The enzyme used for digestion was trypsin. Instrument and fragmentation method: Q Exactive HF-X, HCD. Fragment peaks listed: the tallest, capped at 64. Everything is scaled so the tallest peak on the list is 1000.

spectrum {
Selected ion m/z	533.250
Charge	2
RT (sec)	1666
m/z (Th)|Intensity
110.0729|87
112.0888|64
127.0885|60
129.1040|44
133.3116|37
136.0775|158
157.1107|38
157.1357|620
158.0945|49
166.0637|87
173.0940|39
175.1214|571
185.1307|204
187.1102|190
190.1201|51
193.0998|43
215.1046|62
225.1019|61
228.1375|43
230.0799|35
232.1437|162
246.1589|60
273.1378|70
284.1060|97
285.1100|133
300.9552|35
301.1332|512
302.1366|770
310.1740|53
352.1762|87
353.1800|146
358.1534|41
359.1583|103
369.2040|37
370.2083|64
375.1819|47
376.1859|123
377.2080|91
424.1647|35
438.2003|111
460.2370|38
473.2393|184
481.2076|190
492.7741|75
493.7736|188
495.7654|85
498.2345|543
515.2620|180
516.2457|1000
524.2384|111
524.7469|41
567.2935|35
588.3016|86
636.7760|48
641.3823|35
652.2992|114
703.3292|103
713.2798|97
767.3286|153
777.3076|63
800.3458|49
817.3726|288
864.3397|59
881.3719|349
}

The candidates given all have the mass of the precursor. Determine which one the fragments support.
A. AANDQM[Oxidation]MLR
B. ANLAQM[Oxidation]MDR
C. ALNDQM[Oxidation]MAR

C, sequence ALNDQM[Oxidation]MAR. The number of matched b and y ions is 1 for A, 3 for B and 7 for C.

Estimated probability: 90%
Also possible: ALNDQMM[Oxidation]AR [5%]
Peaks accounted for (top candidate):
- y1, 175.12
- y2, 246.16
- y4, 524.24
- y5, 652.30
- y6, 767.33
- y7, 881.37
- b2, 185.13
- y1-H2O, 157.11
- y1-NH3, 158.09
- y4-CH4SO, 460.24
- y5-CH4SO, 588.30
- y6-CH4SO, 703.33
- y7-CH4SO, 817.37
- y7-NH3, 864.34
- a2, 157.14
- R-NH3 immonium, 112.09